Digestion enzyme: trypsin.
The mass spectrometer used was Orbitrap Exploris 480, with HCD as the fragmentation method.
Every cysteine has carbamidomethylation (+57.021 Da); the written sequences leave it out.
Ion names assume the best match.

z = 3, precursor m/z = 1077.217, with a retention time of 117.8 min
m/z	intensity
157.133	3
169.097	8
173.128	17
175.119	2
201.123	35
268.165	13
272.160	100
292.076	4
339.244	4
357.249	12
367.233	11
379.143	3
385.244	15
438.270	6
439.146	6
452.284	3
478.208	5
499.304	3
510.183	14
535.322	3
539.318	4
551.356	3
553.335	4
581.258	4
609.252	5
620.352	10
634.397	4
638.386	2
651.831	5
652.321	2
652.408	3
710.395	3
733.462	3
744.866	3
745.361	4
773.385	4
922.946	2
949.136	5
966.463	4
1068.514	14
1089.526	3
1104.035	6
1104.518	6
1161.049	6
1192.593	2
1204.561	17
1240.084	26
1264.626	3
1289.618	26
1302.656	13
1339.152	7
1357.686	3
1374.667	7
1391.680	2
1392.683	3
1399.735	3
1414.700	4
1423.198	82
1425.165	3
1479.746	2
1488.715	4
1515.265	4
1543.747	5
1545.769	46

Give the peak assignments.
175.119 y1 | 620.352 y5 | 1089.526 y10 | 1302.656 y12 | 651.831 y12²⁺ | 1488.715 y14 | 744.866 y14²⁺ | 922.946 y18²⁺ | 966.463 y19²⁺ | 1068.514 y21²⁺ | 1104.035 y22²⁺ | 1161.049 y23²⁺ | 1204.561 y24²⁺ | 1240.084 y25²⁺ | 1289.618 y26²⁺ | 1339.152 y27²⁺ | 1374.667 y28²⁺ | 1423.198 y29²⁺ | 1479.746 y30²⁺ | 1515.265 y31²⁺ | 201.123 b2 | 272.160 b3 | 385.244 b4 | 553.335 b6 | 652.408 b7 | 1414.700 y29-NH3²⁺ | 367.233 b4-H2O | 535.322 b6-H2O | 634.397 b7-H2O | 733.462 b8-H2O | 173.128 a2 | 357.249 a4 | 169.097 internal PA | 268.165 internal PAV | 438.270 internal PAVVA | 745.361 y14²⁺ 13C

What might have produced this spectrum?
TVALPAVVASNAGFSGLADADGRPAGEDFLNAR 0.99
Likely co-fragmented peptide: MCFAVPCEEYVVNPVLAR, charge 2, m/z 1077.51; its peaks: 292.076 b2 | 439.146 b3 | 510.183 b4 | 609.252 b5 | 1545.769 y13